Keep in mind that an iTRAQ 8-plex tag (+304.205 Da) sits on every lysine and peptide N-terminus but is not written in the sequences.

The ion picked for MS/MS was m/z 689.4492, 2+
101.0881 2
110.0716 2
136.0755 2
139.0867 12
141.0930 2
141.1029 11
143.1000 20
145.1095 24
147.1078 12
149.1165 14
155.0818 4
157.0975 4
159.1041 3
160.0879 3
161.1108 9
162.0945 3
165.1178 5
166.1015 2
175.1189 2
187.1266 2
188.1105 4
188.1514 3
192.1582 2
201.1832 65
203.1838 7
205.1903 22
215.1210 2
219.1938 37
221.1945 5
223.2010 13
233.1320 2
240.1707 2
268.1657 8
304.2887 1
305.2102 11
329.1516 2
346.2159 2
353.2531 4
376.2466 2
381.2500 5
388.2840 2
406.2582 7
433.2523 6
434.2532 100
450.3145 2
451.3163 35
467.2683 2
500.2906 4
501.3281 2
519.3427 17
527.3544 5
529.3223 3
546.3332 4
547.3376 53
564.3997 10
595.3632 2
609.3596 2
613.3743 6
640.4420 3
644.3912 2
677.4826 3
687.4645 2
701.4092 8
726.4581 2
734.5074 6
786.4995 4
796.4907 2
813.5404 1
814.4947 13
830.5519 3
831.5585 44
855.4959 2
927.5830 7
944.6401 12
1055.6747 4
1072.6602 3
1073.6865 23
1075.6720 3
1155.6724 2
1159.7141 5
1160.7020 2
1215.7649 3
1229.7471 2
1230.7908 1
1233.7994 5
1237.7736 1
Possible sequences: {"ELPGLLK": "high, 95%"}
Modified residues: only the fixed ones; Formula: C50[13C]14H112N14[15N]2O16; Theoretical neutral mass: 1376.8853 Da; Matched intensity: 46%; Cleavages seen: 6 of 6; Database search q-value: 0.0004; Neutral mass: 1376.884 Da
Interpreted peaks: 155.0818 int PG; 268.1657 int LPG; 305.2102 cleaved tag; 381.2500 int LPGL; 406.2582 a1; 434.2532 b1; 451.3163 y1; 519.3427 a2; 529.3223 b2-H2O; 547.3376 b2; 564.3997 y2; 644.3912 b3; 677.4826 y3; 701.4092 b4; 734.5074 y4; 786.4995 a5; 796.4907 b5-H2O; 814.4947 b5; 831.5585 y5; 927.5830 b6; 944.6401 y6

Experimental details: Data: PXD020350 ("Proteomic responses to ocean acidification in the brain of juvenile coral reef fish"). The sample was sourced from Acanthochromis polyacanthus. Sample details: material: whole brain; time: juvenile, 5 weeks old; extract: protein, tryptic peptides, SCX fractionated; mixed channels: control and elevated CO2 (short-term, long-term, inter-generational) for sensitive and tolerant parental phenotypes. Cleavage enzyme: trypsin. The experiment used Q Exactive HF as its mass spectrometer.